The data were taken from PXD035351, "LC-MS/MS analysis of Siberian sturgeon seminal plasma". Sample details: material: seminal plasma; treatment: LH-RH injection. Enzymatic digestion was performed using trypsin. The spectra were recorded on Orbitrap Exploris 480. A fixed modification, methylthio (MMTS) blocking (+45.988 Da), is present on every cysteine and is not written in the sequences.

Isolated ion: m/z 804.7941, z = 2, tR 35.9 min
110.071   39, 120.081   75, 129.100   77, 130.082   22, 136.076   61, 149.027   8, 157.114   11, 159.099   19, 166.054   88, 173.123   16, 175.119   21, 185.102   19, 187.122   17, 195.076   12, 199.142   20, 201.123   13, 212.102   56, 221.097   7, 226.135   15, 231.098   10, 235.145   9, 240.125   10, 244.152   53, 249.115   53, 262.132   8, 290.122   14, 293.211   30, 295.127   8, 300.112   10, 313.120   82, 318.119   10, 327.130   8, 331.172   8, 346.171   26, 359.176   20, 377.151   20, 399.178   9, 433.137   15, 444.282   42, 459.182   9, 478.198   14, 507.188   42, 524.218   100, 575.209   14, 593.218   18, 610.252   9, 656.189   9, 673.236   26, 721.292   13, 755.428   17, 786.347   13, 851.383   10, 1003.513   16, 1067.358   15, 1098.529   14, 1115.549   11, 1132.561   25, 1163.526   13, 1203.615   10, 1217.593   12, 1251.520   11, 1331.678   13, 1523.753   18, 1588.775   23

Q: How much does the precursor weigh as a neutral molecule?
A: M = (m/z − 1.00728) × 2 = 1607.574 Da.

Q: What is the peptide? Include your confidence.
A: M[Oxidation]TQTDQTNCPNFM[Oxidation] [99%]

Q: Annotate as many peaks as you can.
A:
120.081: imm(F)
166.054: y(1)
221.097: a(2)
313.120: y(2)
377.151: b(3)
459.182: internal-DQTN
478.198: b(4)
507.188: y(4)-NH3
524.218: y(4)
575.209: b(5)-H2O
593.218: b(5)
656.189: y(5)-NH3
721.292: b(6)
1067.358: b(9)-H2O

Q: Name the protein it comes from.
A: Apolipoprotein D (APOD, A0AAD8D3P0, Acipenser oxyrinchus), residues 176 to 188.

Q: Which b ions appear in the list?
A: b3, b4, b5 and b6.